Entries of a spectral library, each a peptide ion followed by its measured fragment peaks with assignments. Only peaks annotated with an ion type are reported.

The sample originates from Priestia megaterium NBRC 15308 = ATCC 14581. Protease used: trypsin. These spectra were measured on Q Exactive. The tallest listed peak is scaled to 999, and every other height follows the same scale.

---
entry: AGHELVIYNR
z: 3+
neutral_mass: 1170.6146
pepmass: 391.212
x: [84.045, 86.097, 101.071, 102.055, 110.072, 112.087, 129.066, 136.076, 158.092, 175.119, 266.125, 272.133, 289.162, 395.167, 435.199, 452.224, 480.258, 508.250, 565.308, 579.324, 607.319]
y: [61, 999, 40, 58, 125, 26, 34, 260, 41, 199, 42, 63, 99, 58, 33, 312, 26, 65, 116, 63, 38]
ann: ["imm. E-H2O", "imm. L/I", "a2", "imm. E", "imm. H", "imm. R-NH3", "b2", "imm. Y", "y1-NH3", "y1", "b3", "y2-NH3", "y2", "b4", "y3-NH3", "y3", "a5", "b5", "y4", "a6", "b6"]
Confidence: 0.99

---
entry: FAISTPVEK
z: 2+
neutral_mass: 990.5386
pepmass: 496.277
x: [70.066, 84.081, 86.097, 120.081, 129.102, 130.086, 147.113, 169.133, 173.128, 191.118, 197.128, 201.124, 219.113, 258.145, 276.155, 278.160, 326.171, 472.276, 573.323, 660.355, 773.438]
y: [20, 18, 318, 999, 17, 13, 14, 26, 15, 416, 24, 11, 199, 35, 28, 12, 26, 74, 15, 32, 14]
ann: ["imm. P", "imm. K-NH3", "imm. L/I", "imm. F", "y1-H2O", "y1-NH3", "y1", "int PV-CO", "int IS-CO", "a2", "int PV", "int IS", "b2", "y2-H2O", "y2", "y5-H2O²⁺", "int PVE", "y4", "y5", "y6", "y7"]
Confidence: 0.99

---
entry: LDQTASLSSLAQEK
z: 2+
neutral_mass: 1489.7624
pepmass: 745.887
x: [129.102, 130.086, 147.113, 157.133, 185.128, 200.103, 201.123, 229.118, 244.092, 258.144, 357.175, 386.203, 387.188, 440.216, 475.251, 675.366, 762.395, 875.478, 962.509, 1033.549, 1134.592]
y: [497, 255, 375, 238, 221, 382, 394, 593, 535, 443, 475, 441, 654, 179, 946, 579, 999, 365, 825, 251, 317]
ann: ["y1-H2O", "y1-NH3", "y1", "int LA-CO", "int LA", "int AQ", "a2", "b2", "int DQ", "y2-H2O", "b3", "y3-H2O", "y3-NH3", "b4-H2O", "y4", "y6", "y7", "y8", "y9", "y10", "y11"]
Confidence: 0.99

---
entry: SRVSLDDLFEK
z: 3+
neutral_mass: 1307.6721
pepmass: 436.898
x: [102.055, 120.081, 129.102, 130.086, 147.113, 159.112, 173.128, 183.112, 187.108, 201.123, 227.114, 229.118, 231.061, 244.140, 249.123, 258.144, 276.154, 277.118, 315.212, 316.150, 325.199, 326.183, 343.207, 344.146, 376.187, 402.245, 412.230, 423.224, 430.240, 515.330, 536.308, 543.326, 651.332, 658.350, 755.366, 766.364, 773.378]
y: [42, 866, 602, 567, 680, 34, 253, 70, 41, 413, 676, 182, 90, 500, 215, 467, 282, 165, 107, 60, 35, 58, 122, 105, 45, 299, 525, 634, 999, 736, 220, 225, 127, 171, 47, 41, 267]
ann: ["imm. E", "imm. F", "y1-H2O", "y1-NH3", "y1", "int VS-CO", "int SL-CO", "int SL-H2O", "int VS", "int SL", "b2-NH3", "int LD", "int DD", "b2", "int FE-CO", "y2-H2O", "y2", "int FE", "a3", "int SLD", "b3-H2O", "b3-NH3", "b3", "int LDD", "int DLF", "a4", "b4-H2O", "y3", "b4", "a5", "y4", "b5", "y5", "b6", "b7-H2O", "y6", "b7"]
Confidence: 0.99

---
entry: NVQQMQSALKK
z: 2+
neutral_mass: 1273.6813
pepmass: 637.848
x: [101.071, 104.053, 129.102, 130.087, 147.113, 186.123, 214.118, 228.135, 242.187, 257.199, 260.107, 275.206, 388.295, 459.328, 546.357, 805.451]
y: [160, 72, 580, 157, 145, 999, 163, 43, 42, 46, 96, 77, 39, 44, 43, 94]
ann: ["imm. Q", "imm. M", "y1-H2O", "y1-NH3", "y1", "a2", "b2", "int VQ", "int LK", "y2-H2O", "int QM", "y2", "y3", "y4", "y5", "y7"]
Confidence: 0.99